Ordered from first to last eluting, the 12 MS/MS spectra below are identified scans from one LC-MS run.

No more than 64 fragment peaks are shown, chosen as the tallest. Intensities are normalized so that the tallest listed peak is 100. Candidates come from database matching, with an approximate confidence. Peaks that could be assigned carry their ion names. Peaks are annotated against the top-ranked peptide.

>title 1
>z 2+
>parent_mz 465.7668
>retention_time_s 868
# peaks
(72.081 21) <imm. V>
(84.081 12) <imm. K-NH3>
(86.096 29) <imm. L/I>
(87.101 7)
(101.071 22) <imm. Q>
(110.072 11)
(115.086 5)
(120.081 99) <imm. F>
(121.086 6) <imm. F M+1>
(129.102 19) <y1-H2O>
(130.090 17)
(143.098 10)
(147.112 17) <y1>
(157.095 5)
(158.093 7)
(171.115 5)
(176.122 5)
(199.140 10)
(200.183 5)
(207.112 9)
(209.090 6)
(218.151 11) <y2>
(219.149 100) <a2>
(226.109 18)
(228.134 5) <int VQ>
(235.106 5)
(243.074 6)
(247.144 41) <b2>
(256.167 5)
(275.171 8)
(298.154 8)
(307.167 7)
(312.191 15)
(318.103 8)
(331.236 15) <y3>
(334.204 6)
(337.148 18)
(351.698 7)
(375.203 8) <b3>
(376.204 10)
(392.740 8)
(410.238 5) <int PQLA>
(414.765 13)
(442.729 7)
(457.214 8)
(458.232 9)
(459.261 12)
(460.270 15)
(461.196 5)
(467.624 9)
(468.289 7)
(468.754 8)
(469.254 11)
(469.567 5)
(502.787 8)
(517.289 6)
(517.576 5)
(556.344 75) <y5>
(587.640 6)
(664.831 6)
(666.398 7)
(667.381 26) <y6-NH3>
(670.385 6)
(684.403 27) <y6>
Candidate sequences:
- FVQPQLAK [0.90]
Mods: none
Molecular formula: C44H71N11O11
Monoisotopic mass: 929.5335 Da
Intensity explained: 58%
Bond coverage: 5 of 7
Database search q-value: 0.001

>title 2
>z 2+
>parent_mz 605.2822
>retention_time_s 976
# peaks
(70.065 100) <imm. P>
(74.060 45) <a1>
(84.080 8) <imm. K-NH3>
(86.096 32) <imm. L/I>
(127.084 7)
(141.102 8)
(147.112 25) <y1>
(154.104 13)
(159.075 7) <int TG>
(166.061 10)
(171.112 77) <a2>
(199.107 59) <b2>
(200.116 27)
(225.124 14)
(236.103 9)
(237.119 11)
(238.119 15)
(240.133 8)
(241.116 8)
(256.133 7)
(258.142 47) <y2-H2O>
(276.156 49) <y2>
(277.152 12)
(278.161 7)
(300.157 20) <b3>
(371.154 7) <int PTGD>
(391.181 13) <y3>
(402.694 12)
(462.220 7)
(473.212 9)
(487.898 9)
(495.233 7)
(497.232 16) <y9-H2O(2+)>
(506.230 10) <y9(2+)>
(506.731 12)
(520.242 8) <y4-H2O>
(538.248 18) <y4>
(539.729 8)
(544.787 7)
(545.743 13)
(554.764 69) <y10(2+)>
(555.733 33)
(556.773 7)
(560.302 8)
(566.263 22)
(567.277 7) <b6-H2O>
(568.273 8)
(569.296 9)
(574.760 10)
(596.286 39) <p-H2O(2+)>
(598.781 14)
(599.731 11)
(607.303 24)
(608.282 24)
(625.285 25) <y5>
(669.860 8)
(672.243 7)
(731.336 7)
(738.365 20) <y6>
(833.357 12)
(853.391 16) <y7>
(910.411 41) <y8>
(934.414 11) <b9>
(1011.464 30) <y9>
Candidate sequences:
- TPTGDLSFDEK [0.99]
Mods: none
Molecular formula: C52H80N12O21
Monoisotopic mass: 1208.5561 Da
Intensity explained: 64%
Bond coverage: 10 of 10
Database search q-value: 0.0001

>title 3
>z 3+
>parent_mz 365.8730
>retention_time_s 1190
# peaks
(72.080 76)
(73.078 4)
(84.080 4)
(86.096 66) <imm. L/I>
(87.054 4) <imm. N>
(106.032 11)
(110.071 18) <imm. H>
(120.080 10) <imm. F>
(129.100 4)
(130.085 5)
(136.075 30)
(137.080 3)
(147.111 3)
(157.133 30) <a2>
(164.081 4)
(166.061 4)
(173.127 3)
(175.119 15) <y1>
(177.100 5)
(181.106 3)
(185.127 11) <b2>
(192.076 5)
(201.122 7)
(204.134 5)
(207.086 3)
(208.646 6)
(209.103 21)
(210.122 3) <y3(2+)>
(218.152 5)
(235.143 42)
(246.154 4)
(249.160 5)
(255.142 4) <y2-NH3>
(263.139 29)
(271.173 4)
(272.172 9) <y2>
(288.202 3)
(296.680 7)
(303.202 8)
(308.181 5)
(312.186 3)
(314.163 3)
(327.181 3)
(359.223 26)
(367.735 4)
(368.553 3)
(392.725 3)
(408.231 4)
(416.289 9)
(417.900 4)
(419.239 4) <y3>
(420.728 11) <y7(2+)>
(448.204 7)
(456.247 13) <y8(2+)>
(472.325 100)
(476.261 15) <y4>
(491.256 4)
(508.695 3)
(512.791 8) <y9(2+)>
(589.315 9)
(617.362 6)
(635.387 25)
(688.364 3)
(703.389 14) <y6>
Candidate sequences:
- ALAHNLGFPR [0.99]
Mods: none
Molecular formula: C50H78N16O12
Monoisotopic mass: 1094.5985 Da
Intensity explained: 31%
Bond coverage: 8 of 9
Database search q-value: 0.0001

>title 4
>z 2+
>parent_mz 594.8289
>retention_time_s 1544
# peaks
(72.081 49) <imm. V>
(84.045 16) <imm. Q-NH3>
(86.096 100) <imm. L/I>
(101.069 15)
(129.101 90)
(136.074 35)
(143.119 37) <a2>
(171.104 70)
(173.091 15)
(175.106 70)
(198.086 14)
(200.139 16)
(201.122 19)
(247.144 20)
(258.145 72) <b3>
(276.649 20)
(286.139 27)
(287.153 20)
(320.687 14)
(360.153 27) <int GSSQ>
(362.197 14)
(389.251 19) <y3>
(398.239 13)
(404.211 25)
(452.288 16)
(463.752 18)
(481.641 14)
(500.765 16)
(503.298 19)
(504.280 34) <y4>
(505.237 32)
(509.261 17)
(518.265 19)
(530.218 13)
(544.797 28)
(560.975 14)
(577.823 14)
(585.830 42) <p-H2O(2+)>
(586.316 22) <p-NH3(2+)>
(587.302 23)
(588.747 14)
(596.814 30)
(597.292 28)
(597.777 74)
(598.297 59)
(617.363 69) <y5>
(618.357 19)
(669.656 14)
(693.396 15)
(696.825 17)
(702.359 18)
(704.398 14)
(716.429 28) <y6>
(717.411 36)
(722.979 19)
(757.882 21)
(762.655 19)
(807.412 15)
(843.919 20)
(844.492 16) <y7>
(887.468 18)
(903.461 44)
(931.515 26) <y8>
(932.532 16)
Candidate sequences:
- LGSSQVLDTIR [0.99]
Mods: none
Molecular formula: C50H89N15O18
Monoisotopic mass: 1187.6510 Da
Intensity explained: 31%
Bond coverage: 6 of 10
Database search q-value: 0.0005

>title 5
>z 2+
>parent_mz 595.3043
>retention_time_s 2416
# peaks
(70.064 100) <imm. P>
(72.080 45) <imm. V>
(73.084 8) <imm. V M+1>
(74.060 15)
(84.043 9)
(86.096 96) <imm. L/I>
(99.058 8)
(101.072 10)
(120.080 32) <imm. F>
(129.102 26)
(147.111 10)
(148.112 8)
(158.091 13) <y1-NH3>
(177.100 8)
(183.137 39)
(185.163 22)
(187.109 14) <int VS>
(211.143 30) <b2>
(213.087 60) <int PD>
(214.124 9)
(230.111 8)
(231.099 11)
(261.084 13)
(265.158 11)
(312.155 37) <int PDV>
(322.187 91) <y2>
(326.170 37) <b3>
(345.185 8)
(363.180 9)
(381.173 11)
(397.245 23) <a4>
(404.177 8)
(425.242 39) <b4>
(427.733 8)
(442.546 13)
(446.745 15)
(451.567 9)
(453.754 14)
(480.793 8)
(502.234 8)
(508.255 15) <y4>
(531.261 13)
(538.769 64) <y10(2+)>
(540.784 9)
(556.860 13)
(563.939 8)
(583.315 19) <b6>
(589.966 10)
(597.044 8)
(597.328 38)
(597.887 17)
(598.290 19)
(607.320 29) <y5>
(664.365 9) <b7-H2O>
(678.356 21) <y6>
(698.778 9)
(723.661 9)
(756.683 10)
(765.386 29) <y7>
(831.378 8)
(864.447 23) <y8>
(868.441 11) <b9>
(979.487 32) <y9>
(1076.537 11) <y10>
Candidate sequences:
- LPDVSAVADFR [0.90]
Mods: none
Molecular formula: C53H84N14O17
Monoisotopic mass: 1188.6139 Da
Intensity explained: 65%
Bond coverage: 8 of 10
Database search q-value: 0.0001

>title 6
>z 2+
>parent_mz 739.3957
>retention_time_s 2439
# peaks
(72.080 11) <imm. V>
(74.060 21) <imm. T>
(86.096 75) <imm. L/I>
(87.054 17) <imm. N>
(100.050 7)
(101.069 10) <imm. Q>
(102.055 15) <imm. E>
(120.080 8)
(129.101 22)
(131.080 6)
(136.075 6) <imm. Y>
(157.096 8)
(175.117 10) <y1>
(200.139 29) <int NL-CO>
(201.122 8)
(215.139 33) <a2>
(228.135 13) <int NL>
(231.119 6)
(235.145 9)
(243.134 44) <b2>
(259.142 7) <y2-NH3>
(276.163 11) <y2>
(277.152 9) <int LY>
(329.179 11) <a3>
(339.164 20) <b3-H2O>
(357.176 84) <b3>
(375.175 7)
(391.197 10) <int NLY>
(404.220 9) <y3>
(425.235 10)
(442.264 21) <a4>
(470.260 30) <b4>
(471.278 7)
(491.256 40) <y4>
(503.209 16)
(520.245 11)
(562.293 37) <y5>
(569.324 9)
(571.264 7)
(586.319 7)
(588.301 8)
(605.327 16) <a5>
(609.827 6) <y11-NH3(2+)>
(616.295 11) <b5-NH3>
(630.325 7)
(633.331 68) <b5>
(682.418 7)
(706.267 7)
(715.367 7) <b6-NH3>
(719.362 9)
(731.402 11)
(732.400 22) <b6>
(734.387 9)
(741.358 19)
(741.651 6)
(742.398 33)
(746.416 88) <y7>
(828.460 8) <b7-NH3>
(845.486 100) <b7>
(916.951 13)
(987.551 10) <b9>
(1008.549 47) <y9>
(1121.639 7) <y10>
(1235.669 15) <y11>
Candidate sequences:
- LENLYVLAASQTR [0.99]
Mods: none
Molecular formula: C65H108N18O21
Monoisotopic mass: 1476.7936 Da
Intensity explained: 78%
Bond coverage: 11 of 12
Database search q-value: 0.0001

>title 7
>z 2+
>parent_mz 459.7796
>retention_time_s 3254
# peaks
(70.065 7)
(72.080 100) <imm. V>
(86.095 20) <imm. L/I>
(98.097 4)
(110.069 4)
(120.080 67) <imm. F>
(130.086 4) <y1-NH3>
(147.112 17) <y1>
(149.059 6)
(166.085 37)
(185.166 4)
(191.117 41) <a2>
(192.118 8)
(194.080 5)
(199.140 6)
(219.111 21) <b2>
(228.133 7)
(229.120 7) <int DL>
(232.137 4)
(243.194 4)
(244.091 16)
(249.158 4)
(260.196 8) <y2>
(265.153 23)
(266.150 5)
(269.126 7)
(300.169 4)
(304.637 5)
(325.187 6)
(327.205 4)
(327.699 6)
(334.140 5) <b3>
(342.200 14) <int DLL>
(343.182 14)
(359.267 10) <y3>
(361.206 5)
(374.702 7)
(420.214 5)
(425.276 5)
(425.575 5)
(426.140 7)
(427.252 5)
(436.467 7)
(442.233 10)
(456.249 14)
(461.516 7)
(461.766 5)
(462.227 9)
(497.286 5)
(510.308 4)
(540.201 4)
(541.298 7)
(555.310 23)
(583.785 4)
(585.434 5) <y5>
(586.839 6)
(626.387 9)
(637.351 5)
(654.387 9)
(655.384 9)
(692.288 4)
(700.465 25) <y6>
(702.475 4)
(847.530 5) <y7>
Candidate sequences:
- AFDLLVLK [0.90]
Mods: none
Molecular formula: C45H75N9O11
Monoisotopic mass: 917.5586 Da
Intensity explained: 48%
Bond coverage: 6 of 7
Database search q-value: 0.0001

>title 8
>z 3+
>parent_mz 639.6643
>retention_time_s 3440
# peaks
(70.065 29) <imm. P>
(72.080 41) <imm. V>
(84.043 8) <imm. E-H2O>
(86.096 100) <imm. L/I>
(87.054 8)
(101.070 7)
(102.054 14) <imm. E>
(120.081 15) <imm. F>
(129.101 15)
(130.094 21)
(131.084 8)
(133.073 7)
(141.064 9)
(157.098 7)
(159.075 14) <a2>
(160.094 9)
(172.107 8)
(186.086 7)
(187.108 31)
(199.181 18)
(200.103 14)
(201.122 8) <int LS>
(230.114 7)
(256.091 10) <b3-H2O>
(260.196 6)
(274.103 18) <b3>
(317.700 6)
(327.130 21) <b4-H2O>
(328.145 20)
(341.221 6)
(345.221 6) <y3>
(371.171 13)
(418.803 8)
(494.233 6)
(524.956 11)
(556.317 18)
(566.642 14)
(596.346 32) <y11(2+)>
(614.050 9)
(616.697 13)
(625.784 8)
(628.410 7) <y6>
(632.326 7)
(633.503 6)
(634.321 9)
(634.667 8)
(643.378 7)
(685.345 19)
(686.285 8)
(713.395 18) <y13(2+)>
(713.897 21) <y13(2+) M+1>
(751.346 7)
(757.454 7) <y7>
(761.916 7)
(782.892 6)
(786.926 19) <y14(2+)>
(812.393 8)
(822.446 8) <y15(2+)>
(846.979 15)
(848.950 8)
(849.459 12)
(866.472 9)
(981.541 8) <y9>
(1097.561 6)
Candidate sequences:
- ADSAFFSPLSHEGILAVR [0.90]
Mods: none
Molecular formula: C87H133N23O26
Monoisotopic mass: 1915.9792 Da
Intensity explained: 47%
Bond coverage: 8 of 17
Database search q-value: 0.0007

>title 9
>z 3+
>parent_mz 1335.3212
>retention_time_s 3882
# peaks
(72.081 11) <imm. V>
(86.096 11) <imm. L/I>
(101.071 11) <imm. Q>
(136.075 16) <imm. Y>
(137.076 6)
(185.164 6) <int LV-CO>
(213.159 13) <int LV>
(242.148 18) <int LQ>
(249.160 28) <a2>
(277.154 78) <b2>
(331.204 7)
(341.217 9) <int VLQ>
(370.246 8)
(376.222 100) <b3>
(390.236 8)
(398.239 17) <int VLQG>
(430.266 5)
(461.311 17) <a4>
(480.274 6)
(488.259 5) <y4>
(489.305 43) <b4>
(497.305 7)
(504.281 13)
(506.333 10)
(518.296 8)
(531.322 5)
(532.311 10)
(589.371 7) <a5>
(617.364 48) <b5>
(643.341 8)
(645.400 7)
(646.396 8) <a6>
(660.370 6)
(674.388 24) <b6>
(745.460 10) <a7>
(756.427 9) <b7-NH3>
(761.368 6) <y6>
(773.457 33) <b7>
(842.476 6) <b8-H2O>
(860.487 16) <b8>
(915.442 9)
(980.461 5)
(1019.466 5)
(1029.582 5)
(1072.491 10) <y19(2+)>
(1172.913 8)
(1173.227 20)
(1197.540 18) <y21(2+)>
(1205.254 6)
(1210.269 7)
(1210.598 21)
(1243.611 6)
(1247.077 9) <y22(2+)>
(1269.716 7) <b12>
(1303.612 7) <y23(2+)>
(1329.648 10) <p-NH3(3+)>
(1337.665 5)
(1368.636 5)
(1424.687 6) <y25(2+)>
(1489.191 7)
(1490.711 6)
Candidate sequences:
- YLVLQGVSPAQLELVSYGEERPVATGNDEQSWAQNR [0.90]
Mods: none
Molecular formula: C175H271N49O59
Monoisotopic mass: 4002.9712 Da
Intensity explained: 73%
Bond coverage: 15 of 35
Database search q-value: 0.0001

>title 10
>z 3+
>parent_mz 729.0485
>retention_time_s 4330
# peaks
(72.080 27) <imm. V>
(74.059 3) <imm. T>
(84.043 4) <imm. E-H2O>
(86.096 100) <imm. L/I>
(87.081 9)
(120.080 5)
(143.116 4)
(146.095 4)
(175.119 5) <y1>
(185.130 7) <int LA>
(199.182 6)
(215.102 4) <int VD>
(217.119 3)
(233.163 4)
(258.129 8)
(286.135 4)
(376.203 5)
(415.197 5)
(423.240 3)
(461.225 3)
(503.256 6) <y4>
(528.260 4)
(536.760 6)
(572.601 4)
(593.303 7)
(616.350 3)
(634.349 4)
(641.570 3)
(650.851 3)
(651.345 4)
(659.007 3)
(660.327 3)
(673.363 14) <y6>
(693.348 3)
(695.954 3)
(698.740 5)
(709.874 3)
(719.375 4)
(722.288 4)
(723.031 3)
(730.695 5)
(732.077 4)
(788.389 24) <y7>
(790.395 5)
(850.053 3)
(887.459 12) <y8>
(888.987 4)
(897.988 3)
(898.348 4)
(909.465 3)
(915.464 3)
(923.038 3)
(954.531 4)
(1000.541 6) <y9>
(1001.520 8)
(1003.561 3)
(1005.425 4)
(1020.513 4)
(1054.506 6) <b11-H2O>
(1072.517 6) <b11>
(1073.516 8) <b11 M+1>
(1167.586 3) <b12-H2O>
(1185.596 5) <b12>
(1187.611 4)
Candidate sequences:
- VGTTGEEVDLALLVDGLQAER [0.90]
Mods: none
Molecular formula: C93H157N25O35
Monoisotopic mass: 2184.1274 Da
Intensity explained: 55%
Bond coverage: 7 of 20
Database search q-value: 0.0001

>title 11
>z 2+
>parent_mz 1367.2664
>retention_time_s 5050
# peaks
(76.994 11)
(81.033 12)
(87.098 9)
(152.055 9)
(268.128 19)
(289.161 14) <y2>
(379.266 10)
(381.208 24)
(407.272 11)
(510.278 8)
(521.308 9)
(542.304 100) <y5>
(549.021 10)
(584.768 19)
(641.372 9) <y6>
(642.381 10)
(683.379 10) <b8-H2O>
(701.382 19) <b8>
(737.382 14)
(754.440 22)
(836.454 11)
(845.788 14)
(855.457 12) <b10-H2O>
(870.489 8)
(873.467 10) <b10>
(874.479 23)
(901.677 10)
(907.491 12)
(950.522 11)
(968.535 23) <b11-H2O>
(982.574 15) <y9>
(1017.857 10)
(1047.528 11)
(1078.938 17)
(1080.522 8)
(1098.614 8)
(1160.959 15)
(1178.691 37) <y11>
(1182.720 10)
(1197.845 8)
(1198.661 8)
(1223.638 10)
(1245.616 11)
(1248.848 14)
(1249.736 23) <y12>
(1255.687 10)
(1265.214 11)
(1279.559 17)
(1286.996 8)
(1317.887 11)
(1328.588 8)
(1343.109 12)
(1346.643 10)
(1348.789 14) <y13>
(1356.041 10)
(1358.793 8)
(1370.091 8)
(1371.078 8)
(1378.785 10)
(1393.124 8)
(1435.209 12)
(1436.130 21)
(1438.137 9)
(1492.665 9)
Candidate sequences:
- IATGSATVATITGAGIVAPVIDLVPGVNR [0.90]
Mods: none
Molecular formula: C121H209N33O38
Monoisotopic mass: 2732.5436 Da
Intensity explained: 32%
Bond coverage: 9 of 28
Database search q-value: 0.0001

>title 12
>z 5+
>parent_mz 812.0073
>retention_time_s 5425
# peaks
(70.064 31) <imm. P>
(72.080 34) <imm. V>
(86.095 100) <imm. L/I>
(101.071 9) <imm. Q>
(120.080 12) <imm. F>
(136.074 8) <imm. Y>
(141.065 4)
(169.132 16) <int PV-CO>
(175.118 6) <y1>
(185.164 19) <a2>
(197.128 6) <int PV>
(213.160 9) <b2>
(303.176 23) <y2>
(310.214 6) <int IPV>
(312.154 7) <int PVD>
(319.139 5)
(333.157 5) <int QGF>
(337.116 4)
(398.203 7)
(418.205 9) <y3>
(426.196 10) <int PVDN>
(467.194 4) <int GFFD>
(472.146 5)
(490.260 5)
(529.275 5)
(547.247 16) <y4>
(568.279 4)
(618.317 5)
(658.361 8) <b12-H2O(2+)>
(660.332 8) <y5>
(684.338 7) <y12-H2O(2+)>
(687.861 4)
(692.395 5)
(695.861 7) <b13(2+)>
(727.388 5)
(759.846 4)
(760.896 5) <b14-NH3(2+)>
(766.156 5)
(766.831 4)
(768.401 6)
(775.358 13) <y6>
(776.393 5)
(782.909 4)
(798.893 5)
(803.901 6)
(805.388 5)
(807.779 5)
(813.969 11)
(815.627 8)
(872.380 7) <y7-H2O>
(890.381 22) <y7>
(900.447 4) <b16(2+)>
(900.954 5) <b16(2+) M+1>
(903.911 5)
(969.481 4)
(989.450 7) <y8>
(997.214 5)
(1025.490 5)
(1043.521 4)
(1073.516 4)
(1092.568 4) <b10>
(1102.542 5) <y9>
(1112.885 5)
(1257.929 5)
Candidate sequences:
- VLTVDLHADQIQGFFDIPVDNIYGSPVLVDDIEDQR [0.90]
Mods: none
Molecular formula: C182H279N45O60
Monoisotopic mass: 4055.0164 Da
Intensity explained: 72%
Bond coverage: 13 of 35
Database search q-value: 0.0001

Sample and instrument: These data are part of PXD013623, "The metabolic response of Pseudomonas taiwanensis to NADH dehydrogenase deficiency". The sample was sourced from Pseudomonas taiwanensis. The study tests whether the three respiratory-chain NADH dehydrogenases of the obligate aerobe Pseudomonas taiwanensis are essential, and how knocking out their genes affects physiology and metabolism. Proteomes of wild type and knockout strains were sampled at early, mid and late exponential growth. Sample conditions: strain: VLB120; material: cells. Proteolysis: trypsin. MS used: 6550 iFunnel Q-TOF LC/MS.